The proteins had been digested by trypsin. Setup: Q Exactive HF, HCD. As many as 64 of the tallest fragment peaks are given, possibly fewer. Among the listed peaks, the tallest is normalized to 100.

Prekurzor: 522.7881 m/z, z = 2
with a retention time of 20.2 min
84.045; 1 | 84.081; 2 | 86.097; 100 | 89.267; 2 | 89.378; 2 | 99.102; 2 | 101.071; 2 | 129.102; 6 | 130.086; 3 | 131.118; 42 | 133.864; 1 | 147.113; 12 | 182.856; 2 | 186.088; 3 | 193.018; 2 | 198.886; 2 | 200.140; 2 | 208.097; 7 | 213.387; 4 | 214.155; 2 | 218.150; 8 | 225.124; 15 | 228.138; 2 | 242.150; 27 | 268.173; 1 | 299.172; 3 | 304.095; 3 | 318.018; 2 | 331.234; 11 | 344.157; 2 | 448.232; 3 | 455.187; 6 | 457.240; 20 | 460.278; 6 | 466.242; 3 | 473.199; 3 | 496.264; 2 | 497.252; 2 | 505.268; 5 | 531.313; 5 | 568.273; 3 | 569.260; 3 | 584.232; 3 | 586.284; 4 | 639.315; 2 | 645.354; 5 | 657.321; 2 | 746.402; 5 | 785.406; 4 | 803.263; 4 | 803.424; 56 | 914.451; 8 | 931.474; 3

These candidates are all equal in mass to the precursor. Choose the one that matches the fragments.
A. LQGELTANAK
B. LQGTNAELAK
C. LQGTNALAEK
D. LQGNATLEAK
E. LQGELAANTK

LQGTNAELAK, choice B.

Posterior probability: 99%
Ion assignments: {"imm E-H2O": 84.045, "imm K-NH3": 84.081, "imm L/I": 86.097, "imm Q": 101.071, "y1-H2O": 129.102, "y1-NH3": 130.086, "y1": 147.113, "internal QG": 186.088, "y2-H2O": 200.140, "a2": 214.155, "y2": 218.150, "b2-NH3": 225.124, "b2": 242.150, "b3": 299.172, "y3": 331.234, "internal GTNA": 344.157, "y9-H2O++": 457.240, "y4": 460.278, "y9++": 466.242, "y5": 531.313, "b6-NH3": 568.273, "y6": 645.354, "y7": 746.402, "y8-H2O": 785.406, "y8": 803.424, "y9-NH3": 914.451, "y9": 931.474}